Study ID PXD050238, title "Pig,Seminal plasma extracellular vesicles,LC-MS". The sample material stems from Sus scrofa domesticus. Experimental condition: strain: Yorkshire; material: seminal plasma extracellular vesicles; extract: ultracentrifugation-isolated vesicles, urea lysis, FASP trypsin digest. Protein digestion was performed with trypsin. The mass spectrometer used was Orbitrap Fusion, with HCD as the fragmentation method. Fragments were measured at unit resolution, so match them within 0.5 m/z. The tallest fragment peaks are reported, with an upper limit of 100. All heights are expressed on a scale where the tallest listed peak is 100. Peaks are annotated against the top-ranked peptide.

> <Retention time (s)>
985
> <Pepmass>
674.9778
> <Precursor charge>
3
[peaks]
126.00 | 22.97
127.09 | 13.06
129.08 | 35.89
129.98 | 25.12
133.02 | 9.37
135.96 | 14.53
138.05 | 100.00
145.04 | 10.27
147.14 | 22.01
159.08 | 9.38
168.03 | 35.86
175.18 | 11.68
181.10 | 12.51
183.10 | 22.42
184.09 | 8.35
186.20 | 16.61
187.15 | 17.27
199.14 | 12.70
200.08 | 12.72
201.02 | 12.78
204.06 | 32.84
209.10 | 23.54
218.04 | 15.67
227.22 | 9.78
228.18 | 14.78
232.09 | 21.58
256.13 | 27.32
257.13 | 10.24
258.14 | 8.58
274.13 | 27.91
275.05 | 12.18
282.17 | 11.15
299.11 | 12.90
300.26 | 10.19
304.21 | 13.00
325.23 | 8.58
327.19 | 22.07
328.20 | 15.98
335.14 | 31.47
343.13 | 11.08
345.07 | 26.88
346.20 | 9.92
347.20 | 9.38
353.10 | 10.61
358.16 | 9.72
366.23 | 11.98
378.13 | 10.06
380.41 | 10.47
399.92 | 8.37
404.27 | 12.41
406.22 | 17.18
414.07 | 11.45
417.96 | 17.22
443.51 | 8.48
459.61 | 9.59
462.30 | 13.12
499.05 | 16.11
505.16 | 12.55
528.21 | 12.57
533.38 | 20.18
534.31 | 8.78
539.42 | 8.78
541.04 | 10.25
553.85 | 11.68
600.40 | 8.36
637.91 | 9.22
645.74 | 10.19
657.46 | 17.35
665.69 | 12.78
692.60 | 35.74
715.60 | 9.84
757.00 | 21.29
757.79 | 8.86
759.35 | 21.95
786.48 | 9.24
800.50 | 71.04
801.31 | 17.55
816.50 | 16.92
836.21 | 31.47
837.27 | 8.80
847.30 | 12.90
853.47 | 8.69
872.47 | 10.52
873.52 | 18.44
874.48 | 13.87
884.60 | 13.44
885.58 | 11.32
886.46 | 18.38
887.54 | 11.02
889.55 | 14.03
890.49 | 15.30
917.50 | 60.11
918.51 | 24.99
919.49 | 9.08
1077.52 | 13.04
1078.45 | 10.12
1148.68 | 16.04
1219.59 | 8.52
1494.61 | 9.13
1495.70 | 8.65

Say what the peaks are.
y1+ +R = 175.18, y2+ +E = 304.21, y4+ +AS = 462.30, y5+ +A = 533.38, y7+ +PE = 759.35, y7++ = 380.41, y8+ +G = 816.50, y14++ = 692.60, y15++ +E = 757.00, y16++ +S = 800.50, y17++ +A = 836.21, b2+ +[Gln->pyro-Glu]-QP = 209.10, b4+ +GS = 353.10, b9+ = 853.47, b4-H2O+ = 335.14, b5-H2O+ = 406.22, a2+ = 181.10, y5+ isotope = 534.31

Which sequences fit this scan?
* [Gln->pyro-Glu]-QPGSASEGRGPEAGPEAASER, high, 99%

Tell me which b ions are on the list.
b2, b4 and b9.